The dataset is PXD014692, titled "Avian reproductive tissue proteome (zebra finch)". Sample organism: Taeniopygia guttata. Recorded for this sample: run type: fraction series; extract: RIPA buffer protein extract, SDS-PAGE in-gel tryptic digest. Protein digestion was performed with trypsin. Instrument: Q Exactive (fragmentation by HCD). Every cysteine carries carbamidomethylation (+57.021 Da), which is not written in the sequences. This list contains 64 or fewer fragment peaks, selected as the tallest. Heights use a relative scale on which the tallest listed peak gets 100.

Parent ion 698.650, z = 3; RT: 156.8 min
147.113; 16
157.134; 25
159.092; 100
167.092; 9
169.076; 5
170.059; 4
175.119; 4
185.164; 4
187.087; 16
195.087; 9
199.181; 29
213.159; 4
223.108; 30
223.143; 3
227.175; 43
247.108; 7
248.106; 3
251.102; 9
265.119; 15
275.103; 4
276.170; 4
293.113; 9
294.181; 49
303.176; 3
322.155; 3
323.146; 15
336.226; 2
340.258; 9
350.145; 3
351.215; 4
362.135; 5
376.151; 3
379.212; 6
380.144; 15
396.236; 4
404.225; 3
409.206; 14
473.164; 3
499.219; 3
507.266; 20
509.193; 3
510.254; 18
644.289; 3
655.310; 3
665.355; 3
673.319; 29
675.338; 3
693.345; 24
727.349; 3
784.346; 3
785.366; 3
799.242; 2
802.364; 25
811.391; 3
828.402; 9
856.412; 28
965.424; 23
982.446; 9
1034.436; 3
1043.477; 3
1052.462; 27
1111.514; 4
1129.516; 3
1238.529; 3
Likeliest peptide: AIGHQWYWSYEYTDFK
Estimated confidence: confident
Could also be: none
Monoisotopic mass: 2092.9319 Da; Matched intensity: 75%; Source protein: Cytochrome c oxidase subunit 2 (COX2, Q27GW5); Residues: 98-113; Taxon: Taeniopygia guttata; Order taken from the database: A1-H4
Fragment annotation:
147.113; 16 = y1
157.134; 25 = a2
159.092; 100 = imm(W)
167.092; 9 = internal-GH-CO
169.076; 5 = n/a
170.059; 4 = n/a
175.119; 4 = n/a
185.164; 4 = n/a
187.087; 16 = n/a
195.087; 9 = internal-GH
199.181; 29 = n/a
213.159; 4 = n/a
223.108; 30 = internal-SY-CO
223.143; 3 = n/a
227.175; 43 = n/a
247.108; 7 = internal-YT-H2O
248.106; 3 = n/a
251.102; 9 = internal-SY
265.119; 15 = internal-YT
275.103; 4 = internal-YE-H2O
276.170; 4 = y2-H2O
293.113; 9 = internal-YE
294.181; 49 = y2
303.176; 3 = n/a
322.155; 3 = n/a
323.146; 15 = internal-GHQ
336.226; 2 = n/a
340.258; 9 = n/a
350.145; 3 = n/a
351.215; 4 = a4
362.135; 5 = internal-SYE-H2O
376.151; 3 = n/a
379.212; 6 = b4
380.144; 15 = internal-SYE
396.236; 4 = n/a
404.225; 3 = n/a
409.206; 14 = y3
473.164; 3 = n/a
499.219; 3 = n/a
507.266; 20 = b5
509.193; 3 = n/a
510.254; 18 = y4
644.289; 3 = n/a
655.310; 3 = y5-H2O
665.355; 3 = a6
673.319; 29 = y5
675.338; 3 = b6-H2O
693.345; 24 = b6
727.349; 3 = n/a
784.346; 3 = y6-H2O
785.366; 3 = n/a
799.242; 2 = n/a
802.364; 25 = y6
811.391; 3 = n/a
828.402; 9 = n/a
856.412; 28 = b7
965.424; 23 = y7
982.446; 9 = n/a
1034.436; 3 = y8-H2O
1043.477; 3 = n/a
1052.462; 27 = y8
1111.514; 4 = b9-H2O
1129.516; 3 = b9
1238.529; 3 = y9